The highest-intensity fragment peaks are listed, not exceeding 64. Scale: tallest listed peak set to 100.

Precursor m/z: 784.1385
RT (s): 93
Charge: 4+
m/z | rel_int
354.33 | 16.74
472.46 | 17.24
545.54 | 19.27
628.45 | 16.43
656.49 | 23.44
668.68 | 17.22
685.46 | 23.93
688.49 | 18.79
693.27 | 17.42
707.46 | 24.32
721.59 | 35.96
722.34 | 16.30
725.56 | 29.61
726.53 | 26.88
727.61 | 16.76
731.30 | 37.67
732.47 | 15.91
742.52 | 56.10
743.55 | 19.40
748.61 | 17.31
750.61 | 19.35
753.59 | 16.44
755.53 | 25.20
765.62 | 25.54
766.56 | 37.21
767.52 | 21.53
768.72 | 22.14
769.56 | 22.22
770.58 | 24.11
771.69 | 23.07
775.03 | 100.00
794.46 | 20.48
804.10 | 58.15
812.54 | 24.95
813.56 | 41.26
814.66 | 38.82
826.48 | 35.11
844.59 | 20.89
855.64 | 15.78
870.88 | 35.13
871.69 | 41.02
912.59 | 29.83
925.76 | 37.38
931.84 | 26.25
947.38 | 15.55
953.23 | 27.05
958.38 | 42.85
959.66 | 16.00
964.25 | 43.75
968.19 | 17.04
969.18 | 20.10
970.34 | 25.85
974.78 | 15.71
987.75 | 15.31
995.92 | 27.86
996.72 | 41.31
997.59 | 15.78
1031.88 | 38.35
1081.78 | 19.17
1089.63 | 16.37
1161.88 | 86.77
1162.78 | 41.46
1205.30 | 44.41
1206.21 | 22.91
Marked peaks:
731.30 y7
844.59 y8
958.38 y9
750.61 y14^2
870.88 y16^2
995.92 y18^2
1031.88 y19^2
742.52 y20^3
1161.88 y21^2
775.03 y21^3
1205.30 y22^2
804.10 y22^3
996.72 b18^2
732.47 y7+i
Assignment: [Acetyl]-LADPNTASPYASYLQYGHIANIDDIIAGK (60%)
Observed mass: 3132.525 Da

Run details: Enzymatic digestion was performed using trypsin. Acquisition instrument: LTQ Orbitrap Velos. Fragment m/z values are accurate only to about 0.5.